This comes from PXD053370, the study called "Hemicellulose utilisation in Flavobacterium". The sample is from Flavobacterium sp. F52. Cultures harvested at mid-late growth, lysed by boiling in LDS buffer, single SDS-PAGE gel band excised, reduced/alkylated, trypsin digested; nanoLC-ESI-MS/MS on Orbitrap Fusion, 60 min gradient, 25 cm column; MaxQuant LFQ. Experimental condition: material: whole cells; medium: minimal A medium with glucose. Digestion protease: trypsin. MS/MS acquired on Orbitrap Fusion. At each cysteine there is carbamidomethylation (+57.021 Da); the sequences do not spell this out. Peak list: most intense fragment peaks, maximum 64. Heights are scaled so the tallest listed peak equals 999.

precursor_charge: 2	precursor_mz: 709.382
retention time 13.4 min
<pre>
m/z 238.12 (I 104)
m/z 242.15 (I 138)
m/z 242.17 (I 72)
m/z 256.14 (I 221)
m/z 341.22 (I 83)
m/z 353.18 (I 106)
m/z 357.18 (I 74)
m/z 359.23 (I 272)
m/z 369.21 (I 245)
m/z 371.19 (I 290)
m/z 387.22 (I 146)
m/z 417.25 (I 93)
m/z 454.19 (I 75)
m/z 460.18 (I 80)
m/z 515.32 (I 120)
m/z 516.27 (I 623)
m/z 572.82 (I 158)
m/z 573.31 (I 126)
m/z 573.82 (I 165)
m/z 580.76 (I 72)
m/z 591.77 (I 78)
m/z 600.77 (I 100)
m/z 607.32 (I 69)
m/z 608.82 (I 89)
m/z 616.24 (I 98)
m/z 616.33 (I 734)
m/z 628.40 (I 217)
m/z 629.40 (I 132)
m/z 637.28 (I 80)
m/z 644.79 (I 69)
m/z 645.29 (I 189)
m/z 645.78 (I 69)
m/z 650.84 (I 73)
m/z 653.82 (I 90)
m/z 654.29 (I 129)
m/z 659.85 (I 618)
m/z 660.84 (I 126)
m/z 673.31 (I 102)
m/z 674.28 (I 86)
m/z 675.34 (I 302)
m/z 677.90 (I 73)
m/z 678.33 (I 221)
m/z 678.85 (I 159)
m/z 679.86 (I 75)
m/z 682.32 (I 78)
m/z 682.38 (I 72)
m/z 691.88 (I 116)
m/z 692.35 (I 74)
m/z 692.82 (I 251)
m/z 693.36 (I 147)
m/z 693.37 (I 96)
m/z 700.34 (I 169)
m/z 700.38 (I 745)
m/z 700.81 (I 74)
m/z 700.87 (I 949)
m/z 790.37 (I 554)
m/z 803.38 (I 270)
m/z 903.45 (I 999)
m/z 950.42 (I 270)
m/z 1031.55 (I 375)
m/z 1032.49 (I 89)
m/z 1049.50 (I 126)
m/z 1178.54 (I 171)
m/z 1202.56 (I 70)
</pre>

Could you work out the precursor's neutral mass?
1416.749 Da, obtained as 2 × (m/z − 1.00728).

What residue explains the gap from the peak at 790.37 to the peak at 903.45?
The interval measures 113.08 and matches leucine or isoleucine (L/I), residue mass 113.08.

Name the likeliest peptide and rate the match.
VSSIKIDEENKR, probability 99%

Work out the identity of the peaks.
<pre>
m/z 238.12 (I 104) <unknown>
m/z 242.15 (I 138) <unknown>
m/z 242.17 (I 72) <unknown>
m/z 256.14 (I 221) <unknown>
m/z 341.22 (I 83) <unknown>
m/z 353.18 (I 106) <unknown>
m/z 357.18 (I 74) <unknown>
m/z 359.23 (I 272) <a4>
m/z 369.21 (I 245) <b4-H2O>
m/z 371.19 (I 290) <unknown>
m/z 387.22 (I 146) <b4>
m/z 417.25 (I 93) <y3>
m/z 454.19 (I 75) <unknown>
m/z 460.18 (I 80) <unknown>
m/z 515.32 (I 120) <b5>
m/z 516.27 (I 623) <y8 2+>
m/z 572.82 (I 158) <y9 2+>
m/z 573.31 (I 126) <unknown>
m/z 573.82 (I 165) <unknown>
m/z 580.76 (I 72) <unknown>
m/z 591.77 (I 78) <unknown>
m/z 600.77 (I 100) <unknown>
m/z 607.32 (I 69) <y10-H2O 2+>
m/z 608.82 (I 89) <unknown>
m/z 616.24 (I 98) <unknown>
m/z 616.33 (I 734) <y10 2+>
m/z 628.40 (I 217) <b6>
m/z 629.40 (I 132) <unknown>
m/z 637.28 (I 80) <unknown>
m/z 644.79 (I 69) <unknown>
m/z 645.29 (I 189) <unknown>
m/z 645.78 (I 69) <unknown>
m/z 650.84 (I 73) <y11-H2O 2+>
m/z 653.82 (I 90) <unknown>
m/z 654.29 (I 129) <unknown>
m/z 659.85 (I 618) <y11 2+>
m/z 660.84 (I 126) <unknown>
m/z 673.31 (I 102) <unknown>
m/z 674.28 (I 86) <unknown>
m/z 675.34 (I 302) <y5>
m/z 677.90 (I 73) <unknown>
m/z 678.33 (I 221) <unknown>
m/z 678.85 (I 159) <unknown>
m/z 679.86 (I 75) <unknown>
m/z 682.32 (I 78) <unknown>
m/z 682.38 (I 72) <unknown>
m/z 691.88 (I 116) <unknown>
m/z 692.35 (I 74) <unknown>
m/z 692.82 (I 251) <unknown>
m/z 693.36 (I 147) <unknown>
m/z 693.37 (I 96) <unknown>
m/z 700.34 (I 169) <unknown>
m/z 700.38 (I 745) <p-H2O 2+>
m/z 700.81 (I 74) <unknown>
m/z 700.87 (I 949) <p-NH3 2+>
m/z 790.37 (I 554) <y6>
m/z 803.38 (I 270) <unknown>
m/z 903.45 (I 999) <y7>
m/z 950.42 (I 270) <unknown>
m/z 1031.55 (I 375) <y8>
m/z 1032.49 (I 89) <unknown>
m/z 1049.50 (I 126) <unknown>
m/z 1178.54 (I 171) <unknown>
m/z 1202.56 (I 70) <unknown>
</pre>
Likely interfering peptide: LQEVM(ox)EQQEAAK (2+), giving 242.15 [b2], 371.19 [b3], 950.42 [y8], 1049.50 [y9], 1178.54 [y10]